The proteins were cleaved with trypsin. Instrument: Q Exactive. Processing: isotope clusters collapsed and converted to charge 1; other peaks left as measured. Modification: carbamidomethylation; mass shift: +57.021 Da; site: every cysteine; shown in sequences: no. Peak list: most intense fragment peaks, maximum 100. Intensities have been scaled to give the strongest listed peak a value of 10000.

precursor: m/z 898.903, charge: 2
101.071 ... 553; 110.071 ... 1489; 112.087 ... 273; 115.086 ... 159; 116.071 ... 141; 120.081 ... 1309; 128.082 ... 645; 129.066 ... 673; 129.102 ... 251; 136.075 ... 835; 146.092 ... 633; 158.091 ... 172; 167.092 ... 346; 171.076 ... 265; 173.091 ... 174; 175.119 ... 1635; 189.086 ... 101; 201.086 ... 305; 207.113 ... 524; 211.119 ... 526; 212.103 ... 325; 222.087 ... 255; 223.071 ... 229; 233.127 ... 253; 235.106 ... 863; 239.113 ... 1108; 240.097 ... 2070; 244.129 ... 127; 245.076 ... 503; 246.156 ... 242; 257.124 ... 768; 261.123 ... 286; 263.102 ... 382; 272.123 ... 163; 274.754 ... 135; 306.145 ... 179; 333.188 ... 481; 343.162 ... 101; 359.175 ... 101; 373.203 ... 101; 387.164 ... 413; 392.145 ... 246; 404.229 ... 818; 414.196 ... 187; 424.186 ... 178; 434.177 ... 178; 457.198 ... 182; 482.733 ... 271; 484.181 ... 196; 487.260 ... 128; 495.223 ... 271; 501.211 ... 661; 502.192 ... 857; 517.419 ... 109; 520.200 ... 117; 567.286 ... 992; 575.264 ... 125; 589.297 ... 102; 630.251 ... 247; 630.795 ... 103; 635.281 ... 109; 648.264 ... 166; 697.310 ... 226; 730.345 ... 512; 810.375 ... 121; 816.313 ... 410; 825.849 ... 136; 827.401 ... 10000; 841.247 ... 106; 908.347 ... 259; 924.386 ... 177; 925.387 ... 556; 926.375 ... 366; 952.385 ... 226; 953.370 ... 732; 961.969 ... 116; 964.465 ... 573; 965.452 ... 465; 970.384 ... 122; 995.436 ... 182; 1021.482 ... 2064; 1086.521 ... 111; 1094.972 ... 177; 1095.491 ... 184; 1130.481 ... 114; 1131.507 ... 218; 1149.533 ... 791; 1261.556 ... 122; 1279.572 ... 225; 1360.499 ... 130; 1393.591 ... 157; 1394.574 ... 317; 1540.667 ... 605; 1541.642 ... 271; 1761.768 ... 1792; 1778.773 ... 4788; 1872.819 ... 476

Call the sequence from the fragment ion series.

The precursor at m/z 898.903 with charge 2+ has a neutral mass of 1795.791 Da.

The y series is read from the C-terminus and starts from water plus a proton (19.018):
y1 175.119: +156.101 = R
y2 246.156: +71.037 = A
y3 333.188: +87.032 = S
y4 404.229: +71.041 = A
y5 567.286: +163.057 = Y
y6 730.345: +163.059 = Y
y7 827.401: +97.056 = P
y8 964.465: +137.064 = H
y9 1021.482: +57.017 = G
y10 1149.533: +128.051 = Q
y(n) 1540.667: +391.134 = a gap, left open
Interval from the last y ion to the full peptide (MH+): 256.13 = a gap consistent with Q + Q

The b ions, taken from the N-terminus, build up from a proton (1.007):
b2 257.124: +256.117 = a gap consistent with Q + Q
b(n) 648.264: +391.140 = a gap, left open
b(n) 970.384: +322.120 = a gap, left open

From these steps alone: (256.117 Da)(391.140 Da)QGHPYYASAR.

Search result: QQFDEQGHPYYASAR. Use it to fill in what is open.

- QQ: calculated 256.117, observed 256.117
- FDE: calculated 391.138, observed 391.140
Peptide mass: 1795.791 Da (calculated).

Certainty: 0.99
Marked peaks: 827.401 -> y7; 240.097 -> b2-NH3; 1021.482 -> y9; 175.119 -> y1; 110.071 -> immonium H; 120.081 -> immonium F; 239.113 -> b2-H2O; 567.286 -> y5; 235.106 -> internal-YA; 502.192 -> b4-NH3; 136.075 -> immonium Y; 404.229 -> y4; 1149.533 -> y10; 257.124 -> b2; 953.370 -> b8-NH3; 501.211 -> b4-H2O; 1540.667 -> y13; 964.465 -> y8; 101.071 -> a1; 207.113 -> internal-YA-CO; 730.345 -> y6; 245.076 -> internal-DE; 333.188 -> y3; 387.164 -> b3-NH3; 816.313 -> b7-NH3; 263.102 -> internal-FD; 261.123 -> internal-PY; 112.087 -> immonium R-NH3; 495.223 -> internal-PYYA; 482.733 -> y8^2; 233.127 -> internal-PY-CO; 630.251 -> b5-H2O; 392.145 -> internal-FDE; 246.156 -> y2; 952.385 -> b8-H2O; 697.310 -> y12^2; 424.186 -> internal-PYY; 158.091 -> y1-NH3; 648.264 -> b5; 1393.591 -> b11; 575.264 -> y10^2; 970.384 -> b8; 1261.556 -> y11-NH3; 810.375 -> y7-NH3; 520.200 -> internal-QFDE; 630.795 -> y11-H2O^2